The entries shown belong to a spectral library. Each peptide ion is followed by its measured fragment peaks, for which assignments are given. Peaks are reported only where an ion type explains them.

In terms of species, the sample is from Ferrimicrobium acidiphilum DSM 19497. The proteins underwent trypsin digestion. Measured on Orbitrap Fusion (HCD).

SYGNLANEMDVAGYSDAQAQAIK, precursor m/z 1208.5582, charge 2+
  [331.2354, 10] "y3"
  [530.3375, 11] "y5"
  [535.2460, 11] "b5"
  [729.4281, 17] "y7"
  [849.3893, 15] "b8"
  [931.4880, 37] "y9"
  [1094.5570, 19] "y10"
  [1151.5752, 79] "y11"
  [1200.0590, 20] "parent-17^2"
  [1222.6110, 100] "y12"
  [1265.5350, 15] "b12"
  [1321.6632, 25] "y13"
  [1436.7041, 34] "y14"
  [1437.7043, 42] "y14 M+1"
  [1567.7325, 42] "y15"
  [1810.8263, 40] "y17"
  [1881.8582, 23] "y18"
Assignment confidence: very high